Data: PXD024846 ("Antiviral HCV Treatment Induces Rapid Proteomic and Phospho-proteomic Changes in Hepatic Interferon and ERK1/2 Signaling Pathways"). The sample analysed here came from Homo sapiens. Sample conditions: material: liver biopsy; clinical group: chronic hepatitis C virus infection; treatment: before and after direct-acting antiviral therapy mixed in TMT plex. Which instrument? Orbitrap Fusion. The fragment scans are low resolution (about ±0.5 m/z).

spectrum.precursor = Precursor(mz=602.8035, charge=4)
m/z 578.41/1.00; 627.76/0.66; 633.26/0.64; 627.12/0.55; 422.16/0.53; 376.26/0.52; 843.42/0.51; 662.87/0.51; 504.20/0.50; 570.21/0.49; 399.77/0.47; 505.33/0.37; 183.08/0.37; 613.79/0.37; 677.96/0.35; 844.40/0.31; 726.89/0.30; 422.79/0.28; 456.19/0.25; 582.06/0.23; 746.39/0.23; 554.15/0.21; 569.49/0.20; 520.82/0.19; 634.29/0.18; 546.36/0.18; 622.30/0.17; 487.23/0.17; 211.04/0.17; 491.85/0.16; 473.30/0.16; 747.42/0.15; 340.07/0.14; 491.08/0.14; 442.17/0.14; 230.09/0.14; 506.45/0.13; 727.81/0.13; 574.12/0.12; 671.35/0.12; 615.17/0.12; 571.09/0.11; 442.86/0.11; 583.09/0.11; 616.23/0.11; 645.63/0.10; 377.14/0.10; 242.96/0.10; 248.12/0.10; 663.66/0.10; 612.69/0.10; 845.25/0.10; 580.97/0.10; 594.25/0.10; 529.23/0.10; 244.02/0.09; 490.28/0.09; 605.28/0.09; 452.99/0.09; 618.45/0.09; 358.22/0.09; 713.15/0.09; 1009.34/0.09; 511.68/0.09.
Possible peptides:
1. [TMT6plex]-HSQS[Phospho]M[Oxidation]IEDAQLPLEQK[TMT6plex]	70%
2. [TMT6plex]-HS[Phospho]QSM[Oxidation]IEDAQLPLEQK[TMT6plex]	30%
From protein: Ras GTPase-activating-like protein IQGAP2 (IQGAP2, Q13576)
Location: 1355-1370
Organism: Homo sapiens
Precursor neutral mass: 2407.185 Da
Labelled peaks (top candidate): 358.22 = y(1)-H2O, 376.26 = y(1), 377.14 = y(1) M+1, 399.77 = b(5)-H3PO4 2+, 422.16 = y(5) 2+, 456.19 = b(6)-H3PO4 2+, 487.23 = y(2)-NH3, 504.20 = y(2), 520.82 = b(7)-H3PO4 2+, 554.15 = a(3), 613.79 = b(9)-H3PO4 2+, 627.12 = b(8) 2+, 633.26 = y(3), 634.29 = y(3) M+1, 662.87 = b(9) 2+, 677.96 = b(10)-H3PO4 2+, 726.89 = b(10) 2+, 746.39 = y(4), 843.42 = y(5), 844.40 = y(5) M+1, 1009.34 = b(6)